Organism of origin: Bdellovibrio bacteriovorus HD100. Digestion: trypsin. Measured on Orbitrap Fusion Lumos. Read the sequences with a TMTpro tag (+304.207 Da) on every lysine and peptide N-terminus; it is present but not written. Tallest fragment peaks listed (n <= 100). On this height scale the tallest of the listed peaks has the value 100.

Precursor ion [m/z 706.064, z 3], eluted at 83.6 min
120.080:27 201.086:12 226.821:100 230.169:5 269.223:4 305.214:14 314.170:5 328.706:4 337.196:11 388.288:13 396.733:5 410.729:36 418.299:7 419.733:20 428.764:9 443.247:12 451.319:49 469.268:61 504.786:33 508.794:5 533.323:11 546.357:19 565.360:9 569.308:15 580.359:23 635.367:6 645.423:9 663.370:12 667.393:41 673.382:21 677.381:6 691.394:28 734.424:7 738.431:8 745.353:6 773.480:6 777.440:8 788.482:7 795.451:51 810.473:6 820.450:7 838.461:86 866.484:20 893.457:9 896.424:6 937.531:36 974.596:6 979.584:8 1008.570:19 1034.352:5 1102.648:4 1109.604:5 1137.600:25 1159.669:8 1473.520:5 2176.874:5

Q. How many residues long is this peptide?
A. 15 residues in total.

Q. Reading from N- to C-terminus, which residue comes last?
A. Lysine, symbol K.

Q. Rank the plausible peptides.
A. VEGTFVAELAGASEK - 99%

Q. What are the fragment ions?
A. immonium F at 120.080, internal AE at 201.086, tag ion at 305.214, internal AEL at 314.170, y1 at 451.319, b2 at 533.323, y2 at 580.359, y3 at 667.393, b4-H2O at 673.382, b4 at 691.394, y4 at 738.431, y5-H2O at 777.440, y5 at 795.451, b5-H2O at 820.450, b5 at 838.461, y6 at 866.484, b6 at 937.531, y7 at 979.584, b7 at 1008.570, b8 at 1137.600

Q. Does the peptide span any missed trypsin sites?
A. None present.

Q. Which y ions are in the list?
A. y1, y2, y3, y4, y5, y6 and y7.